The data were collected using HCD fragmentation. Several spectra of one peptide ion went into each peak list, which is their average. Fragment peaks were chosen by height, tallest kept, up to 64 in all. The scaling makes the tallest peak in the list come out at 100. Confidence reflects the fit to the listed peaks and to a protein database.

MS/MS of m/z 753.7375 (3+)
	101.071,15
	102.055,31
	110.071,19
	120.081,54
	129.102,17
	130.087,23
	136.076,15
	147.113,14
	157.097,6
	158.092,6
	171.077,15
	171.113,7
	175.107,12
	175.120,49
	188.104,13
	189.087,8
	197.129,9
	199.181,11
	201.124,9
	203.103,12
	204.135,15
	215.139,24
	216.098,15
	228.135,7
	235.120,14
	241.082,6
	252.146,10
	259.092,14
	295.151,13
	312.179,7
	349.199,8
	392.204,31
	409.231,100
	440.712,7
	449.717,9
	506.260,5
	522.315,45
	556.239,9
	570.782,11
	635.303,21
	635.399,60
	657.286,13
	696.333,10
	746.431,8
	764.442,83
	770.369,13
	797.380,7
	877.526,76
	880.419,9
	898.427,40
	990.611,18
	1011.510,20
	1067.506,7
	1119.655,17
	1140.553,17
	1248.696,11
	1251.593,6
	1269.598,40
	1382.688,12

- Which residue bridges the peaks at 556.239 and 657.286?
  Observed 101.047, residue mass 101.048, matched to threonine (T).

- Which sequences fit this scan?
  TTN[Deamidated]THTLQIEEILELLPHR
How sure: very strong

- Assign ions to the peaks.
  {"409.23": "y3", "764.44": "y6", "877.53": "y7", "635.40": "y5", "175.12": "y1", "522.32": "y4", "898.43": "b8", "1269.60": "b11", "392.20": "y3-NH3", "102.06": "Imm-E", "215.14": "int(TL)", "635.30": "b11(2+)", "1011.51": "b9", "110.07": "Imm-H", "990.61": "y8", "1140.55": "b10", "1119.66": "y9", "101.07": "Imm-Q", "259.09": "int(EE)", "235.12": "int(PH)", "295.15": "y2-NH3", "770.37": "b7", "657.29": "b6", "203.10": "b2", "1382.69": "b12", "175.11": "a2", "570.78": "b10(2+)", "1248.70": "y10", "880.42": "b8-H2O", "197.13": "int(TL-H2O)", "556.24": "b5", "449.72": "b8(2+)", "746.43": "y6-H2O", "440.71": "b8-H2O(2+)", "312.18": "y2", "158.09": "y1-NH3", "241.08": "int(EE-H2O)", "1251.59": "b11-H2O", "506.26": "b9(2+)"}

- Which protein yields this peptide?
  3-hydroxyacyl-[acyl-carrier-protein] dehydratase FabZ (fabZ, P0A6Q6), residues 2 to 20.

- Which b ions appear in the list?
  b2, b5, b6, b7, b8, b9, b10, b11 and b12.

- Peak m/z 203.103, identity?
  At m/z 203.103: b2, corresponding to the first 2 residues (TT), charge 1+.

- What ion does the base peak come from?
  The peak at m/z 409.231 comes from y3, that is, the last 3 residues (PHR), charge 1+.